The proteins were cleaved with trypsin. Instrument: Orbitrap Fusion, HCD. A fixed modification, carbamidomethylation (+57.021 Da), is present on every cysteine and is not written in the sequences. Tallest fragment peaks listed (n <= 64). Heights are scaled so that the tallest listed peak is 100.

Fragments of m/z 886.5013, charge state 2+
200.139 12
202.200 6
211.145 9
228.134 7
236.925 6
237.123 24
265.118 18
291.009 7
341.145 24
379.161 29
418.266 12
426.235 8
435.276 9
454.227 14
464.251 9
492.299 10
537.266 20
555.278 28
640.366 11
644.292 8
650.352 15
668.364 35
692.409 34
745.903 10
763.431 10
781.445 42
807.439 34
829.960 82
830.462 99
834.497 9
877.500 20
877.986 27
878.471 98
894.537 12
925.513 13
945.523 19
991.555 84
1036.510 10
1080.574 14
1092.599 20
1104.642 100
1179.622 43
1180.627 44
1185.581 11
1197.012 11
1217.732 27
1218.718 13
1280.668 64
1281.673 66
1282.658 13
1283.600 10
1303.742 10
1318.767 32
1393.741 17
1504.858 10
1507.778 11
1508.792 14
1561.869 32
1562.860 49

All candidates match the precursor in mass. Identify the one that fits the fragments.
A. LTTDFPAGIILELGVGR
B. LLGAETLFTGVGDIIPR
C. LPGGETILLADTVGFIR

(C)
b and y ions matched: 1 for A, 1 for B and 19 for C.

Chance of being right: 99%
Fragment matches:
m/z 435.276: y3
m/z 492.299: y4
m/z 692.409: y6
m/z 807.439: y7
m/z 878.471: y8
m/z 991.555: y9
m/z 1104.642: y10
m/z 1217.732: y11
m/z 1318.767: y12
m/z 1504.858: y14
m/z 1561.869: y15
m/z 829.960: y16++
m/z 211.145: b2
m/z 454.227: b5
m/z 555.278: b6
m/z 668.364: b7
m/z 781.445: b8
m/z 894.537: b9
m/z 1080.574: b11
m/z 537.266: b6-H2O
m/z 650.352: b7-H2O
m/z 763.431: b8-H2O
m/z 426.235: a5
m/z 640.366: a7
m/z 877.500: p-H2O++
m/z 877.986: p-NH3++
m/z 341.145: internal PGGE
m/z 830.462: y16++ M+1
m/z 1562.860: y15 M+1
Another precursor seems to contribute: TYNLTSFDDLLATVAK, 2+, precursor 886.46. Ions: b2 265.118, b3 379.161, y4 418.266, y9 945.523, y10 1092.599, y11 1179.622, y12 1280.668